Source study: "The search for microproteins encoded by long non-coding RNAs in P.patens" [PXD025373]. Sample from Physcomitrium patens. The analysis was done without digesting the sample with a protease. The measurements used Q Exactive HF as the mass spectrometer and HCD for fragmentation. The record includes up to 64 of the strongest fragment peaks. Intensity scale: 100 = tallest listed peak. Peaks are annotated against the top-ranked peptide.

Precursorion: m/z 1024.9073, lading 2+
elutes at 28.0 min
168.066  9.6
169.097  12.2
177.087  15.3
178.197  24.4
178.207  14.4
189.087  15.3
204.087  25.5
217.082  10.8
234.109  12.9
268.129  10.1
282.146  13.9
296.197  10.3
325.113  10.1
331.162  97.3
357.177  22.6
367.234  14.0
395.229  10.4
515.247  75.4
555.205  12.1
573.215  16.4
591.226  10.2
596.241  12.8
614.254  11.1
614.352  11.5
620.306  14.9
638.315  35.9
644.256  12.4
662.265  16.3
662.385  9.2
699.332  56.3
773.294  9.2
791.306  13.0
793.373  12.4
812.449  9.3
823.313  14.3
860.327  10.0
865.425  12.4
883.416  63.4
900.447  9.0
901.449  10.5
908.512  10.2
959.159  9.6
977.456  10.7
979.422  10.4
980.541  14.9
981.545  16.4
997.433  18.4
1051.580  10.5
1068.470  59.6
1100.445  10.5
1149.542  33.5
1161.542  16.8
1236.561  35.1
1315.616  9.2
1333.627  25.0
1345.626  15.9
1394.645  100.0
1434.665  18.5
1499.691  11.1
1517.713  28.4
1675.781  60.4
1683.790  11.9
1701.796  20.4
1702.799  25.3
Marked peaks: 573.215 = b6-H2O, 662.265 = b7, 177.087 = y2, 823.313 = y8-H2O, 791.306 = b8, 644.256 = b7-H2O, 1100.445 = y11, 591.226 = b6, 860.327 = b9-H2O, 773.294 = b8-H2O
Best candidate: DSSETAAESATGTTDTMDTSA
P(correct): 90%
Next best: n/a
Formula: C77H125N21O42S
Error: -0.5 ppm
Explained intensity: 9%
Bond coverage: 5 of 20
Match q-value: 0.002
Protein: ERBB-3 BINDING PROTEIN 1 (LOC112285021, A9TMB0)
Protein positions: 379-399
Taxon: Physcomitrium patens
Observed mass: 2047.800 Da
Residues the ladder does not order: D1-A6, S9-A10, T11-T19, S20-A21
Looks chimeric with: NSSHSTPQSAAPAPTPVVAASA (2+, m/z 1024.51): 614.254 = b6, 614.352 = y7, 812.449 = y9, 980.541 = y11, 997.433 = b10, 1051.580 = y12, 1068.470 = b11, 1236.561 = b13, 1434.665 = b15